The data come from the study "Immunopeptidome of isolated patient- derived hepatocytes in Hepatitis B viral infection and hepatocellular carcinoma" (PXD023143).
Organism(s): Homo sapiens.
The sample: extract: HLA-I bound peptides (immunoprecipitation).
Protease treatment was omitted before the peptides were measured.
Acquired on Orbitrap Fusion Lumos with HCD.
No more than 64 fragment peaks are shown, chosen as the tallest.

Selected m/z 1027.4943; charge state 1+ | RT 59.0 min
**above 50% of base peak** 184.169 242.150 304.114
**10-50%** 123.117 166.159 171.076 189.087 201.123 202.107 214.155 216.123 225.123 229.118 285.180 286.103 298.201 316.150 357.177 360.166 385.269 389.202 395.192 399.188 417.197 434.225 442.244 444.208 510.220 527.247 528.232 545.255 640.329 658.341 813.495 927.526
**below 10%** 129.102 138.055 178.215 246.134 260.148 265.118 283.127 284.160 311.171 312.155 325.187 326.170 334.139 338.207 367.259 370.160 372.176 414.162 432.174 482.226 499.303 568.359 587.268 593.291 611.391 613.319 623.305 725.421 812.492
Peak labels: {"b2+": 189.09, "y2-H2O+": 265.12, "y2+": 283.13, "b3+": 304.11, "int(SDL)": 316.15, "int(DLQ)": 357.18, "y3+": 370.16, "a4+": 389.20, "b4-H2O+": 399.19, "b4+": 417.20, "int(SDLQ)": 444.21, "b5-H2O+": 527.25, "b5-NH3+": 528.23, "b5+": 545.26, "y5-H2O+": 593.29, "b6-H2O+": 640.33, "b6+": 658.34}
Best hit: TSDLQLSTY (prob. 0.99)
Matched intensity: 35%; Cleavages seen: 6 of 8; Source protein: V-type proton ATPase subunit S1 (ATP6AP1, Q15904); Position in protein: 69-77; Taxon: Homo sapiens; Neutral mass: 1026.487 Da; Residues the ladder does not order: T1-S2, T8-Y9